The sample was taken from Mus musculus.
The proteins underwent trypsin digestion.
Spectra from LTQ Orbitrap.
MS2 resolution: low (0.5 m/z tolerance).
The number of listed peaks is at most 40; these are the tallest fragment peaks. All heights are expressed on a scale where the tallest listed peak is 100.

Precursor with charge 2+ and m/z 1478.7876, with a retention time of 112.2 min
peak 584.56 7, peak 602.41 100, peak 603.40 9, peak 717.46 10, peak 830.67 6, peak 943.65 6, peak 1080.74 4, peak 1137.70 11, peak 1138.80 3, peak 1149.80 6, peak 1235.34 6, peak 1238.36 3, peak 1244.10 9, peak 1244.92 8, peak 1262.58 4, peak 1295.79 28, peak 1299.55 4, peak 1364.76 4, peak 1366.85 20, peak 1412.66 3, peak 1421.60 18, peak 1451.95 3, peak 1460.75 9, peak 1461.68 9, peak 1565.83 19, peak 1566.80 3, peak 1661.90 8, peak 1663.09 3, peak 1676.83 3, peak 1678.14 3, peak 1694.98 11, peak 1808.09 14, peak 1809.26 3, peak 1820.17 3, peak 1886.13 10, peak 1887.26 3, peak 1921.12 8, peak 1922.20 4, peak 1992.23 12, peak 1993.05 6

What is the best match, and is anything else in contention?
DLLQPEVAVALLEAQAGTGHIIDPATSAR
Reliability: 99%
Next best: n/a

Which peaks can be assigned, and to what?
584.56 y6-H2O+, 602.41 y6+, 603.40 y6+ M+1, 717.46 y7+, 830.67 y8+, 943.65 y9+, 1080.74 y10+, 1137.70 y11+, 1138.80 y11+ M+1, 1149.80 b11+, 1235.34 y25-H2O++, 1244.10 y25++, 1295.79 y13+, 1364.76 y27++, 1366.85 y14+, 1421.60 y28++, 1565.83 y16+, 1566.80 y16+ M+1, 1661.90 b16+, 1663.09 b16+ M+1, 1676.83 y17-H2O+, 1694.98 y17+, 1808.09 y18+, 1809.26 y18+ M+1, 1820.17 b18+, 1921.12 y19+, 1922.20 y19+ M+1, 1992.23 y20+, 1993.05 y20+ M+1

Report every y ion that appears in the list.
y6, y7, y8, y9, y10, y11, y13, y14, y16, y17, y18, y19, y20, y25, y27 and y28.

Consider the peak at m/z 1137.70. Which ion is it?
Peak m/z 1137.70 -> y11+: the last 11 residues (GHIIDPATSAR), charge 1+.

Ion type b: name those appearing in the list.
b11, b16 and b18.

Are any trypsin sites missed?
No missed sites.